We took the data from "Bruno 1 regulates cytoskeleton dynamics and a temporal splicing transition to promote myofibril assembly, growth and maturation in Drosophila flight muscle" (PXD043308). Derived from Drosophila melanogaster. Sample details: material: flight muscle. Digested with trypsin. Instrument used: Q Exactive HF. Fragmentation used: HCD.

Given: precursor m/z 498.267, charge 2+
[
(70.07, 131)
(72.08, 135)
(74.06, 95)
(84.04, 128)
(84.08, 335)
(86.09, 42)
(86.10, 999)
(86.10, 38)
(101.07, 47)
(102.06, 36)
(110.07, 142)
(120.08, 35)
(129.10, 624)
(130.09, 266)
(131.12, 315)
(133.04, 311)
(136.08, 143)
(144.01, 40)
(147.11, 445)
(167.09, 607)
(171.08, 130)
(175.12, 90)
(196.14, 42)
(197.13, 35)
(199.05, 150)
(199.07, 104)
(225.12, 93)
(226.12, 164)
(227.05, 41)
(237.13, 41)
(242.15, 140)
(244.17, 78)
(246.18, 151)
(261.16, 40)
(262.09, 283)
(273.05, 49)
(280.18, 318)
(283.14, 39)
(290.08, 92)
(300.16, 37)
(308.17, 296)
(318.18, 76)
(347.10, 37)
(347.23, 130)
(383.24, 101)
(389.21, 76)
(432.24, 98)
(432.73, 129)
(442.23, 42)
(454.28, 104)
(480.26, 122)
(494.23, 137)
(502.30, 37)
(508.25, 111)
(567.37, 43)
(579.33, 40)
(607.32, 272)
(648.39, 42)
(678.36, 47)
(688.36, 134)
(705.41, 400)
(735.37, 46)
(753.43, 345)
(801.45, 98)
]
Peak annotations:
- y1 +K, 147.11
- y2 +N, 261.16
- y3 +G, 318.18
- y4 +A, 389.21
- y5 +L, 502.30
- y7 +AD, 688.36
- y8 +I, 801.45
- b2 +H(+57.02)I, 308.17
- b4 +AD, 494.23
- b5 +L, 607.32
- b6 +A, 678.36
- b7 +G, 735.37
- y1-H2O, 129.10
- y1-NH3, 130.09
- a1, 167.09
- a2, 280.18
- LAG internal, 242.15
- IAD internal, 300.16
- immonium K-NH3, 84.08
- immonium L/I, 86.10
- immonium H, 110.07
Call: H(+57.02)IADLAGNK (0.75) / (+57.02)-HIADLAGNK (0.15)
Species: Drosophila melanogaster; Neutral mass: 994.519 Da